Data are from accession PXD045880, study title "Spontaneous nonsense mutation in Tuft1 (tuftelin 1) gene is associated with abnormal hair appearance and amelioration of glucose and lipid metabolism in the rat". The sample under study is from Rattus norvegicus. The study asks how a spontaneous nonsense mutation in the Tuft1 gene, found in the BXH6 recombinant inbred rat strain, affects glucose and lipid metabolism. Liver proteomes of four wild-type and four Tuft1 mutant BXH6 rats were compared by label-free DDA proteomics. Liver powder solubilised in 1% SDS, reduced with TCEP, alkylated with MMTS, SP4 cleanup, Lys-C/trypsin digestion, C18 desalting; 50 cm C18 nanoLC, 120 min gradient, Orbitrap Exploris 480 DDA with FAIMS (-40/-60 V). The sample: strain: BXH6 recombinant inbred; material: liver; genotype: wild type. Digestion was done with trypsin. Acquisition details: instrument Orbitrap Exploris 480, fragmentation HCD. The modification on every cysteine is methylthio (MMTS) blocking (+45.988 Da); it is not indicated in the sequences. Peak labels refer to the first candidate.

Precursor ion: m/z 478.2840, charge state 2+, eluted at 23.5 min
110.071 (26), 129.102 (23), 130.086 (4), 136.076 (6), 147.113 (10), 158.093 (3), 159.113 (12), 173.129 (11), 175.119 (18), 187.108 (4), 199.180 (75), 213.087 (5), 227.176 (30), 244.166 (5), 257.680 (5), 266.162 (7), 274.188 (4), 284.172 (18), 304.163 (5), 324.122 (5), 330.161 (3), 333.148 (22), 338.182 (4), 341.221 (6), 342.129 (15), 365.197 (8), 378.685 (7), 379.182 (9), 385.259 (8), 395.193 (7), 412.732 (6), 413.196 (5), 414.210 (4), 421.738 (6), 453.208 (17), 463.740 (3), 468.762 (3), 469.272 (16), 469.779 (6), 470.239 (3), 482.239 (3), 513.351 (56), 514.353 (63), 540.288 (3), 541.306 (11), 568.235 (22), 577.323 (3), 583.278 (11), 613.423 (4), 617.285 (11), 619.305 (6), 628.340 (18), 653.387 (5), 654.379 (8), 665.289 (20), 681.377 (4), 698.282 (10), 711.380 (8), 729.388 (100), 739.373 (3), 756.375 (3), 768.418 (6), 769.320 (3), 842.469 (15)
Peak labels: 729.388 (y7), 199.180 (a2), 227.176 (b2), 110.071 (H immonium), 129.102 (y1-H2O), 628.340 (y6), 284.172 (y2), 469.272 (precursor-H2O^2), 842.469 (y8), 541.306 (y5), 147.113 (y1), 365.197 (y7^2), 654.379 (b7-H2O), 711.380 (y7-H2O), 266.162 (y2-H2O), 412.732 (y8-H2O^2), 421.738 (y8^2), 130.086 (y1-NH3)
Peptide matches:
1) LLTSSAVHK (prob. 0.99)
Modifications: none; Elemental formula: C42H74N12O13; Intensity explained: 47%; Bond coverage: 6 of 8; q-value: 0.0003; Observed mass: 954.553 Da